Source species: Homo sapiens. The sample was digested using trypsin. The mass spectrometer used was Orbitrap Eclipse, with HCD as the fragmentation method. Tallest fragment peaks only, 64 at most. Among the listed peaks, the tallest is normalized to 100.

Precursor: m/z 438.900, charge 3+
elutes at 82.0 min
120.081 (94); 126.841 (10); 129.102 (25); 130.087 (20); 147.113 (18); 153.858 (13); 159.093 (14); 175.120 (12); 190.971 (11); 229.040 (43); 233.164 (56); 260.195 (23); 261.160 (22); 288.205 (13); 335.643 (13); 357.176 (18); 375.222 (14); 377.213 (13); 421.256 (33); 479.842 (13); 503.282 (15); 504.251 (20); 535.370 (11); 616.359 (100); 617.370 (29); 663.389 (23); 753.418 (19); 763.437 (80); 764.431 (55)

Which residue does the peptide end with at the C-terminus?
Lysine (K).

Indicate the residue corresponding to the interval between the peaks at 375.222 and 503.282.
The gap comes to 128.060. The residue that fits is glutamine (Q), residue mass 128.059.

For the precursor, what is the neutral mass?
A neutral mass of 1313.678 Da follows from (m/z − 1.00728) × 3.

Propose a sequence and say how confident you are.
LFDWHIQLDK
Match probability: 99%

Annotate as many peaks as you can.
147.113 is y1, 375.222 is y3, 503.282 is y4, 616.359 is y5, 753.418 is y6, 377.213 is y6^2, 261.160 is b2, 129.102 is y1-H2O, 130.087 is y1-NH3, 233.164 is a2, 357.176 is int. QLD, 120.081 is F immonium, 159.093 is W immonium

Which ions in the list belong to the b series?
b2.